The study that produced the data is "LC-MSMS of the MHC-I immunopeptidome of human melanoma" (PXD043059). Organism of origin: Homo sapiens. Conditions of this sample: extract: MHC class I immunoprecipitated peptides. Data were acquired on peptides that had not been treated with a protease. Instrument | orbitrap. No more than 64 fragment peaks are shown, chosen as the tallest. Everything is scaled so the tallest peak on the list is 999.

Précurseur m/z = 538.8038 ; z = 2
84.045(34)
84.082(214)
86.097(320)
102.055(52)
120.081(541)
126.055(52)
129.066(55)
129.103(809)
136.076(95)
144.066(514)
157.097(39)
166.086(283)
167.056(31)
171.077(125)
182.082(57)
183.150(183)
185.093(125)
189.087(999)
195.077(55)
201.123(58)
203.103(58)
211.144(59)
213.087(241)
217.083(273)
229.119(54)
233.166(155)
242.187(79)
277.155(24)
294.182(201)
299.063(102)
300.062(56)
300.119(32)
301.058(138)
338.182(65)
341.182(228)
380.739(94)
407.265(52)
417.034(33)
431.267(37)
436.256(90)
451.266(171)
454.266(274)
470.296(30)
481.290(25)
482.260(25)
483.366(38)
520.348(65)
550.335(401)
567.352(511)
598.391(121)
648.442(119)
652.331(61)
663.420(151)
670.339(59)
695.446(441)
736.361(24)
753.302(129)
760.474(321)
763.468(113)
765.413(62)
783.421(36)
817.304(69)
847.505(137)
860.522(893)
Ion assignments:
166.086	y1 +F
294.182	y2 +K
407.265	y3 +L
520.348	y4 +L
648.442	y5 +K
763.468	y6 +D
860.522	y7 +P
481.290	y8²⁺ +T
217.083	b2 +DT
670.339	b6
783.421	b7 +L
277.155	y2-NH3
652.331	b6-H2O
765.413	b7-H2O
189.087	a2
341.182	PDK internal
454.266	PDKL internal
470.296	DKLL internal
483.366	KLLK internal
567.352	PDKLL internal
695.446	PDKLLK internal
84.082	imm K-NH3
86.097	imm L/I
120.081	imm F
Proposed peptide: DTPDKLLKF
ID confidence: very high
PTMs: none
Explained intensity: 53%
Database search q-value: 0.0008
Precursor neutral mass: 1075.593 Da
Stretches of unproven order: none